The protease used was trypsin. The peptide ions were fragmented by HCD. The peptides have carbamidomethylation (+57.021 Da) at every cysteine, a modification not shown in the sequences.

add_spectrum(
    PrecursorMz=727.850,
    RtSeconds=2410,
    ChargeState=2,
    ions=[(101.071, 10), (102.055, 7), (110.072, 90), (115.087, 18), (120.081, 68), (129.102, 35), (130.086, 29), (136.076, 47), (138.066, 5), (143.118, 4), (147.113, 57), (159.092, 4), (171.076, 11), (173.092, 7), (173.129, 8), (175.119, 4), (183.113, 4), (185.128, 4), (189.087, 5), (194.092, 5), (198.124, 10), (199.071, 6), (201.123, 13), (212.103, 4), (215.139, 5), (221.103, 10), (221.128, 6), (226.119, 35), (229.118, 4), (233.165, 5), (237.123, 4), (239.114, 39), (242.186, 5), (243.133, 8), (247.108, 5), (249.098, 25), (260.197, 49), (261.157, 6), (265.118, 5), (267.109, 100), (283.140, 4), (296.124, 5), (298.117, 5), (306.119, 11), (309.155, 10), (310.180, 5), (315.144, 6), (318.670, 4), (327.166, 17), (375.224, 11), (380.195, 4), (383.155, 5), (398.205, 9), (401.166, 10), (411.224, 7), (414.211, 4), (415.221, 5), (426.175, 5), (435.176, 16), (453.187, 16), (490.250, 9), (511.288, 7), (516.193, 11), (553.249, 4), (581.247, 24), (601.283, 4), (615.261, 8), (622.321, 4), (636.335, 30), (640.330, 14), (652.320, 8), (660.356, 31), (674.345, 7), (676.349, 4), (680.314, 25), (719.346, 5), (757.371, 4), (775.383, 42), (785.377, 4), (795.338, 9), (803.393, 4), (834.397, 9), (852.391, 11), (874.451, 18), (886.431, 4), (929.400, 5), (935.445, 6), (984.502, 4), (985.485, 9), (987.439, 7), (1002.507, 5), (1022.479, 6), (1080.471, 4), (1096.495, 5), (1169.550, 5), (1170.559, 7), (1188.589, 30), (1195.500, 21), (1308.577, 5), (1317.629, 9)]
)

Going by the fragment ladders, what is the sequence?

The precursor sits at m/z 727.850 with charge 2+, so the neutral mass is 1453.685 Da.

y ions: C-terminus first, starting mass water plus a proton (19.018):
y1 147.113: +128.095 = K
y2 260.197: +113.084 = L/I
y3 375.224: +115.027 = D
y4 490.250: +115.026 = D
y6 660.356: +170.106 = a gap that may be A + V, or G + L/I (this step gives no order)
y7 775.383: +115.027 = possibly D
y8 874.451: +99.068 = V
y9 1002.507: +128.056 = Q
y10 1188.589: +186.082 = W
y11 1317.629: +129.040 = E
Whole peptide (MH+) minus the last y ion: 137.06 = H

b series | from N-terminus | start H+ (1.007):
b2 267.109: +266.102 = a gap that may be E + H (this step gives no order)
b3 453.187: +186.078 = W
b4 581.247: +128.060 = Q
b5 680.314: +99.067 = V
b6 795.338: +115.024 = possibly D
b(n) 1080.471: +285.133 = a gap that may be E + R, or V + W (this step gives no order)
b(n) 1195.500: +115.029 = D
b(n) 1308.577: +113.077 = L/I
Taking water and the last b ion from MH+ leaves 128.11 = K

These singly charged ions give only part of the sequence: HEWQV[115.024][170.106]DDLK. L stands for leucine or isoleucine, which have the same mass.

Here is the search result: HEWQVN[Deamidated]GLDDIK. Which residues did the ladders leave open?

115.024 Da is N[Deamidated], whose residues add up to 115.027.
170.106 Da is GL, whose residues add up to 170.106.
The peptide's calculated mass is 1453.684 Da.

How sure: firm, 99%
Peak labels: 267.109 b2, 110.072 immonium H, 147.113 y1, 260.197 y2, 775.383 y7, 239.114 a2, 129.102 y1-18, 660.356 y6, 1188.589 y10, 130.086 y1-17, 249.098 b2-18, 680.314 b5, 581.247 b4, 1195.500 b10, 874.451 y8, 453.187 b3, 435.176 b3-18, 201.123 LD-28 internal, 375.224 y3, 401.166 N[Deamidated]GLD internal, 101.071 immonium Q, 795.338 b6, 1317.629 y11, 490.250 y4, 985.485 y9-17, 652.320 a5, 102.055 immonium E, 315.144 WQ internal, 242.186 y2-18, 1002.507 y9, 1308.577 b11, 757.371 y7-18, 984.502 y9-18, 159.092 immonium W, 553.249 a4, 1080.471 b9, 414.211 WQV internal, 229.118 LD internal